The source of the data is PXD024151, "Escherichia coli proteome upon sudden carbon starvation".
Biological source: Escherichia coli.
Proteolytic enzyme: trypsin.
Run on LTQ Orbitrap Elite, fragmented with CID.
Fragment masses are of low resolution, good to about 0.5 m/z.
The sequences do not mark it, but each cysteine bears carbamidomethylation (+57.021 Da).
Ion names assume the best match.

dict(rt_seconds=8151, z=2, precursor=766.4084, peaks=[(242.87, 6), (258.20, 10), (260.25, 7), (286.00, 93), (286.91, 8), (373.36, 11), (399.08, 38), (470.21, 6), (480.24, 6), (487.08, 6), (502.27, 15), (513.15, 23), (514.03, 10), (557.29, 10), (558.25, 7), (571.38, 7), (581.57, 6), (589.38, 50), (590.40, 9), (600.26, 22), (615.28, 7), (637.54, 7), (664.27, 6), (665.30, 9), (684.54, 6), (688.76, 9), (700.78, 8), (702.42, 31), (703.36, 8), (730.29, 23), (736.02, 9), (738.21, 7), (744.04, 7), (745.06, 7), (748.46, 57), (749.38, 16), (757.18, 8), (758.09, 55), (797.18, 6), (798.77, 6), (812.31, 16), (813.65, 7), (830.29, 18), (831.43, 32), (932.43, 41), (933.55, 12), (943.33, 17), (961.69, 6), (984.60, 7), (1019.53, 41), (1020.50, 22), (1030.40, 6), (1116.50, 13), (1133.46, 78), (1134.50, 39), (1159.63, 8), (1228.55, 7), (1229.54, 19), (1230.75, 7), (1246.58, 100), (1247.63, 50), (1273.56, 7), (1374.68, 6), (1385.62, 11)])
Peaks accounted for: y2 +IK 260.25 | y3 +L 373.36 | y4 +E 502.27 | y5 +S 589.38 | y6 +I 702.42 | y7 +E 831.43 | y8 +T 932.43 | y9 +S 1019.53 | y10 +N 1133.46 | y11 +L 1246.58 | y12 +Q 1374.68 | b2 +(+26.02)-MQ 286.00 | b3 +L 399.08 | b4 +N 513.15 | b5 +S 600.26 | b7 +TE 830.29 | b8 +I 943.33 | b9 +S 1030.40 | b12 +ELI 1385.62 | y5-H2O 571.38 | y10-NH3 1116.50 | y11-H2O 1228.55 | y11-NH3 1229.54 | b7-H2O 812.31 | precursor-H2O++ 757.18 | b4 isotope 514.03 | y5 isotope 590.40 | y6 isotope 703.36 | y8 isotope 933.55 | y9 isotope 1020.50 | y10 isotope 1134.50 | y11 isotope 1247.63
What it could be:
1. (+26.02)-MQLNSTEISELIK (0.80)